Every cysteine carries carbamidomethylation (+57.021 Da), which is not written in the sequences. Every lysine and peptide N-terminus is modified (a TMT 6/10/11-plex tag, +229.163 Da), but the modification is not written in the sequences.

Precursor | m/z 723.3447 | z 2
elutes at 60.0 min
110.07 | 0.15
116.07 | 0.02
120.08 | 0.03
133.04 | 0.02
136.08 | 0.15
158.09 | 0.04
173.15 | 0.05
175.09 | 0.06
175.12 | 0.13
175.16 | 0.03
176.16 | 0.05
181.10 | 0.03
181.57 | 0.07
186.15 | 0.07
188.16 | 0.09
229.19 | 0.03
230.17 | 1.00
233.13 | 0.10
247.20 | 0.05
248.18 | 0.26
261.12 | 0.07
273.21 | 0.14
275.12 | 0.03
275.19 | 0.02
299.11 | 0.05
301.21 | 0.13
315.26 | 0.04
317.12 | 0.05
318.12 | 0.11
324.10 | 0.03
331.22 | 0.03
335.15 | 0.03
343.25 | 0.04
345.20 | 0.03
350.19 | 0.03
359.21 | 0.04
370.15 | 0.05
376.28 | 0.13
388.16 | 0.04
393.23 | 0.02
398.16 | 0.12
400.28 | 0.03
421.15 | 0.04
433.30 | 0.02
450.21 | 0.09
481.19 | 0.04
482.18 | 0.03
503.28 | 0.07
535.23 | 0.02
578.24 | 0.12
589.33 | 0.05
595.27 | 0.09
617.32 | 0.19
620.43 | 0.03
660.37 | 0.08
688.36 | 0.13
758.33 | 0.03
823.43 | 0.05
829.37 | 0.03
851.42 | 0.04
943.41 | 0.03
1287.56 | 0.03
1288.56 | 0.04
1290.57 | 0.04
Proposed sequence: AW(+15.99)NAYPYCR
Confidence: 0.90
Formula: C63[13C]4H93N16[15N]O17S
Explained intensity: 56%
Bonds covered: 7 of 8
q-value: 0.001
Neutral mass: 1444.675 Da
Order not shown by the fragments: P6-Y7
Peak assignments:
m/z 133.04: imm(C(cam))
m/z 136.08: imm(Y)
m/z 158.09: y1-NH3
m/z 175.12: y1
m/z 230.17: tag ion
m/z 273.21: a1
m/z 301.21: b1
m/z 318.12: y2-NH3
m/z 335.15: y2
m/z 388.16: int W(+15.99)NA
m/z 421.15: int PYC
m/z 481.19: y3-NH3
m/z 503.28: b2
m/z 578.24: y4-NH3
m/z 589.33: a3
m/z 595.27: y4
m/z 617.32: b3
m/z 660.37: a4
m/z 688.36: b4
m/z 758.33: y5
m/z 823.43: a5
m/z 829.37: y6
m/z 851.42: b5
m/z 943.41: y7

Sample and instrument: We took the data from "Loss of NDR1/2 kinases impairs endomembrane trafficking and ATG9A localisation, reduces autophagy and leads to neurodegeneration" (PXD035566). The biological material was derived from Mus musculus. Recorded for this sample: strain: C57BL/6J background; material: hippocampus; time: postnatal day 20; extract: total proteome (phospho-enrichment flow-through), high-pH reversed-phase fraction; tmt mix: 5 control and 5 Ndr1/2 double knockout hippocampi; fraction: high-pH fraction 4. Cleavage enzyme: trypsin. MS/MS on Orbitrap Eclipse, fragmentation by HCD.